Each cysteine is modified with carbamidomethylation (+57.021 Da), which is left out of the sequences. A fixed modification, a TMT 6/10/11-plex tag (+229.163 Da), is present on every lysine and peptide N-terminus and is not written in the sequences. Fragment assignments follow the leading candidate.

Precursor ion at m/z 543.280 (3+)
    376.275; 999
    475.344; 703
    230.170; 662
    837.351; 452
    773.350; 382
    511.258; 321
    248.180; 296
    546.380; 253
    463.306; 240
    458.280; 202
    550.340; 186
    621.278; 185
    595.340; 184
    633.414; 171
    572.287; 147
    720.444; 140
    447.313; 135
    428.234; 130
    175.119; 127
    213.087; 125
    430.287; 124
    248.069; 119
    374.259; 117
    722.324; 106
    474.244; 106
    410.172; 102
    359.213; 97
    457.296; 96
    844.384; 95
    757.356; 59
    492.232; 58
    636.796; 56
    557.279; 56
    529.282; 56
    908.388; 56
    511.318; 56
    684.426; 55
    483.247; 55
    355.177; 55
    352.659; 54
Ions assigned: y1 at 376.275, y2 at 475.344, tag ion at 230.170, b5 at 837.351, b5-CH4SO at 773.350, y3 at 546.380, b3 at 621.278, y4 at 633.414, y5 at 720.444, b2-CH4SO at 428.234, b4 at 722.324, b6-CH4SO at 844.384, b2 at 492.232, b3-CH4SO at 557.279, b6 at 908.388
Candidates: {"M(+15.99)DETDASSAVK": 0.99}
Modified residues: oxidation on M1
Formula: C61[13C]8H116N14[15N]2O26S
Theoretical neutral mass: 1626.8176 Da
Cleavages seen: 9 of 10
Protein's organism: Homo sapiens

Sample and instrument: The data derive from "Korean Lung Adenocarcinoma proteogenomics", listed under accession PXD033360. Sample from Homo sapiens. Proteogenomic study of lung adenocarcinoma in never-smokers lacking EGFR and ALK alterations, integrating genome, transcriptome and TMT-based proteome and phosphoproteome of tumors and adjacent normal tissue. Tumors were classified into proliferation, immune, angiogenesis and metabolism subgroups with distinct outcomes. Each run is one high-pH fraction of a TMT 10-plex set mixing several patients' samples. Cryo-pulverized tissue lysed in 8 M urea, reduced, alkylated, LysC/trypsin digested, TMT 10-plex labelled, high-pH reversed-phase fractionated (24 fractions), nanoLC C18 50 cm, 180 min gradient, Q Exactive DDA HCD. Sample conditions: material: lung tissue; clinical group: never-smoker lung adenocarcinoma without EGFR or ALK alteration; extract: tryptic peptides, high-pH reversed-phase fraction, global proteome; fraction: 12. Digestion of the proteins employed trypsin. Instrument: Q Exactive; fragmentation: HCD.